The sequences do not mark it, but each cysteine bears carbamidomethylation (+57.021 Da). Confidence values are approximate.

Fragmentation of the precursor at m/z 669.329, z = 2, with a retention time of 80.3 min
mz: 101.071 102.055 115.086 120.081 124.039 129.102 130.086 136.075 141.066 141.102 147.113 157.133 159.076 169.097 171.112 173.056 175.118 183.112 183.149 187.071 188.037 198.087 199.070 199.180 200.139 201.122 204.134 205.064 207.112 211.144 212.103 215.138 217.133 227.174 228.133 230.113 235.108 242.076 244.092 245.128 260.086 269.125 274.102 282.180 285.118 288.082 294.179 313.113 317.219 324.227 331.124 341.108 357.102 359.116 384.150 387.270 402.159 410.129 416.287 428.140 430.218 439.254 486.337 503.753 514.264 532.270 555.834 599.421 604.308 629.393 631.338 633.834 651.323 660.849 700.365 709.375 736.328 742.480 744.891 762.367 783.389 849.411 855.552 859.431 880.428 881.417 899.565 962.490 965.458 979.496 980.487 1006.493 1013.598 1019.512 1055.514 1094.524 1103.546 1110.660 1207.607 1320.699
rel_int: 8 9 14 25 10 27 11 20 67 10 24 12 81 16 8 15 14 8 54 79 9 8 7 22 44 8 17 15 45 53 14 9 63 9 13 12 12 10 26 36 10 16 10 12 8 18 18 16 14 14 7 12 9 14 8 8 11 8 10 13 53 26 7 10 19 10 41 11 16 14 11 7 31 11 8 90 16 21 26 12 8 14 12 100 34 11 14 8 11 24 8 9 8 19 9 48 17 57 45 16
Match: SFPFPMVSSNPK
Reliability: 99%
Alternative assignments: nothing close
PTMs: none
Formula: C62H92N14O17S
Calculated mass: 1336.6486 Da
Share of listed intensity explained: 18%
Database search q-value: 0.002
Source protein: Uncharacterized protein (AXG93_4324s1290, A0A176W1P3)
Protein positions: 1412-1423
Organism: Marchantia polymorpha
Order taken from the database: S1-F2, S8-P11
Peaks accounted for: 147.113 = y1+ | 532.270 = y5+ | 631.338 = y6+ | 762.367 = y7+ | 859.431 = y8+ | 430.218 = y8++ | 1006.493 = y9+ | 503.753 = y9++ | 1103.546 = y10+ | 235.108 = b2+ | 129.102 = y1-H2O+ | 130.086 = y1-NH3+ | 514.264 = y5-H2O+ | 207.112 = a2+ | 120.081 = imm. F

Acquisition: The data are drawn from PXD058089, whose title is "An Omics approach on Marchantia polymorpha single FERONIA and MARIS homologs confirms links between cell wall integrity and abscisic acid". Origin (species): Marchantia polymorpha. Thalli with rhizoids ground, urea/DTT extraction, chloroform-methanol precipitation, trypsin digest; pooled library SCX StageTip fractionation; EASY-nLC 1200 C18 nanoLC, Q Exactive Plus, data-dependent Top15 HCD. Protease: trypsin. Spectra from Q Exactive Plus, fragmentation method HCD.